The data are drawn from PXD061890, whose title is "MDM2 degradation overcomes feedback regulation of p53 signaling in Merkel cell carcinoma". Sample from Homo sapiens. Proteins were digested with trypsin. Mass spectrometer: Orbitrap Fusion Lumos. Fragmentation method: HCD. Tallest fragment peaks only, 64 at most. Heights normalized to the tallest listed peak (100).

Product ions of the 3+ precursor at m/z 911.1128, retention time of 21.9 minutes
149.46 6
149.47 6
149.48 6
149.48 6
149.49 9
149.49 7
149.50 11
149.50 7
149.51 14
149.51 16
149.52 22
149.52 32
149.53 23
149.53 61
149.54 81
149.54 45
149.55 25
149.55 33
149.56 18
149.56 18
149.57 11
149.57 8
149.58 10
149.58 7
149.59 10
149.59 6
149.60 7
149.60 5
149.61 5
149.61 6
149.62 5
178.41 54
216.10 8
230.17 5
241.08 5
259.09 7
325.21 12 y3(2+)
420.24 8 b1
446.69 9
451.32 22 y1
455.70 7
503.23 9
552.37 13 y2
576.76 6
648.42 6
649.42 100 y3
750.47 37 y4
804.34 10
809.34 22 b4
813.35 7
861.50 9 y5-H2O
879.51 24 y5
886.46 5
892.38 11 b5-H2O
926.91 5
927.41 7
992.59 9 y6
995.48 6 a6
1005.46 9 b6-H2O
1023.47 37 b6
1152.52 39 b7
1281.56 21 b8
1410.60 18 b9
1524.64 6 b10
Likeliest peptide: [TMTpro]-DC[Carbamidomethyl]NDTLEEENTNLETPTK[TMTpro]
Match probability: 0.99
Mods: a TMTpro tag on the N-terminus, carbamidomethylation on C2 and a TMTpro tag on K18 | Calculated mass: 2730.3151 Da | Precursor error: +0.5 ppm | Intensity explained: 37% | Bond coverage: 13 of 17 | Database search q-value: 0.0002 | Protein: tRNA pseudouridine(38/39) synthase (PUS3, Q9BZE2) | Measured neutral mass: 2730.317 Da | Stretches of unproven order: C2-D4, T5-L6, T11-N12